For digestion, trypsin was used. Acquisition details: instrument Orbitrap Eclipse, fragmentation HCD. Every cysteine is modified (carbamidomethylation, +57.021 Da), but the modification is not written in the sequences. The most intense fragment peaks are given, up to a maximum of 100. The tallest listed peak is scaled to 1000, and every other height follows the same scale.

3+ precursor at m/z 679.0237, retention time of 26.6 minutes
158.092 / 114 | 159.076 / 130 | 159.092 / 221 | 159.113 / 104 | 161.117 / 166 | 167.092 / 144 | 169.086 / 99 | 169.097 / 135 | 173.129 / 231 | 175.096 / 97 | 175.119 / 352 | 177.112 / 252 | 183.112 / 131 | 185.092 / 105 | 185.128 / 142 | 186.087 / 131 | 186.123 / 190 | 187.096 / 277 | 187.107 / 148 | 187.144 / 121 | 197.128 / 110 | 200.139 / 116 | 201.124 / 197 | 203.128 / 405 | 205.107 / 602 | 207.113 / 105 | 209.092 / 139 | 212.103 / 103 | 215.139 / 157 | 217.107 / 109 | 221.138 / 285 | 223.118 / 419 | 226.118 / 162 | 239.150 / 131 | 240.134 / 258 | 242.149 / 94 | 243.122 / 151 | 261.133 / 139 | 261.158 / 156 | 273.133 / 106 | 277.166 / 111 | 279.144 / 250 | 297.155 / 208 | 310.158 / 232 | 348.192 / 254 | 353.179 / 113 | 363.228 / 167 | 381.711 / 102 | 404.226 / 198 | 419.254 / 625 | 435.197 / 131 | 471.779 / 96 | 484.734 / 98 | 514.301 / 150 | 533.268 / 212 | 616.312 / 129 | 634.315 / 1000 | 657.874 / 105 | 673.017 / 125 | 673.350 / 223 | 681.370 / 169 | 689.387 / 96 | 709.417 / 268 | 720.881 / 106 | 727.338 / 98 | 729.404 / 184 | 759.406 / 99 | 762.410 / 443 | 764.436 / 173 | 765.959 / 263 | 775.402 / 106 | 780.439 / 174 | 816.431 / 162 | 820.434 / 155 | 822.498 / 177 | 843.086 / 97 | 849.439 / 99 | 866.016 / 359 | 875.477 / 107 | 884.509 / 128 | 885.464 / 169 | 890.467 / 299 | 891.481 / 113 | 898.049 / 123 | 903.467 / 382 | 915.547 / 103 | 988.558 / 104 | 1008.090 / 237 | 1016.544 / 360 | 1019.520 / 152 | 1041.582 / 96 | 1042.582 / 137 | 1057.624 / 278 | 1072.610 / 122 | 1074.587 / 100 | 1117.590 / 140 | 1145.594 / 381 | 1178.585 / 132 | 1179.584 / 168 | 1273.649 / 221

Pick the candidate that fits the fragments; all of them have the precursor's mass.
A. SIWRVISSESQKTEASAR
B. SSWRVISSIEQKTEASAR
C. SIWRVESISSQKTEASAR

Select B (SSWRVISSIEQKTEASAR). Matched b and y ions: 11 for A, 15 for B and 11 for C.

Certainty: 99%
Peak annotations:
158.092  y1-NH3
159.092  W immonium
175.119  y1
381.711  y7++
404.226  y4
533.268  y5
616.312  b5
634.315  y6
673.017  p-H2O+++
673.350  p-NH3+++
729.404  b6
762.410  y7
816.431  b7
875.477  a8
885.464  b8-H2O
890.467  y8
903.467  b8
988.558  a9
1016.544  b9
1019.520  y9
1145.594  b10
1273.649  b11